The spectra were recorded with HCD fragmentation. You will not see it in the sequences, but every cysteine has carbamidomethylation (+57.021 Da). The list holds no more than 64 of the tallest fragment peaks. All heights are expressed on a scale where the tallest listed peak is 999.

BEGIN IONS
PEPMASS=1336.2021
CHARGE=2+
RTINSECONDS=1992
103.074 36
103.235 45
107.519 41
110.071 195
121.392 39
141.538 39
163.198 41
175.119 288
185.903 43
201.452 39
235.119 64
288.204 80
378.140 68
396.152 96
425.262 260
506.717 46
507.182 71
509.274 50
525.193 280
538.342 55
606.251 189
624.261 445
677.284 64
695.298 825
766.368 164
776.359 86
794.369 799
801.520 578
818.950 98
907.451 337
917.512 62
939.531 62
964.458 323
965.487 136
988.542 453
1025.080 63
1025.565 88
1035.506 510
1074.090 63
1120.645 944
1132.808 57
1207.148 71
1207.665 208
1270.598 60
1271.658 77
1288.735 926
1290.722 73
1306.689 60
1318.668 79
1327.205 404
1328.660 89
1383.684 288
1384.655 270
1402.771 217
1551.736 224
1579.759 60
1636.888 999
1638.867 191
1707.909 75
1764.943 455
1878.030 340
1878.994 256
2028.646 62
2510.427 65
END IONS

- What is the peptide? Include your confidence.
  EEHEVAVLGAPHNPAPPTSTVIHIR, confident

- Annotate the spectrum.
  [(175.119, "y1"), (288.204, "y2"), (425.262, "y3"), (538.342, "y4"), (1120.645, "y10"), (1288.735, "y12"), (1402.771, "y13"), (1636.888, "y15"), (818.950, "y15^2"), (1707.909, "y16"), (1764.943, "y17"), (1878.030, "y18"), (939.531, "y18^2"), (1074.090, "y21^2"), (1207.148, "y23^2"), (1271.658, "y24^2"), (396.152, "b3"), (525.193, "b4"), (624.261, "b5"), (695.298, "b6"), (794.369, "b7"), (907.451, "b8"), (964.458, "b9"), (1035.506, "b10"), (1383.684, "b13"), (1551.736, "b15"), (378.140, "b3-H2O"), (507.182, "b4-H2O"), (606.251, "b5-H2O"), (677.284, "b6-H2O"), (776.359, "b7-H2O"), (766.368, "a7"), (1327.205, "precursor-H2O^2"), (235.119, "internal-PH"), (110.071, "imm. H")]

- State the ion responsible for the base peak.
  The peak at m/z 1636.888 is y15: the last 15 residues (PHNPAPPTSTVIHIR), charge 1+.

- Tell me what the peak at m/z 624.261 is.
  The ion b5 accounts for m/z 624.261: the first 5 residues (EEHEV), charge 1+.

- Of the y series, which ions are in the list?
  y1, y2, y3, y4, y10, y12, y13, y15, y16, y17, y18, y21, y23 and y24.

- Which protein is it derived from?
  Interferon-induced transmembrane protein 3 (IFITM3, Q01628), residues 25 to 49.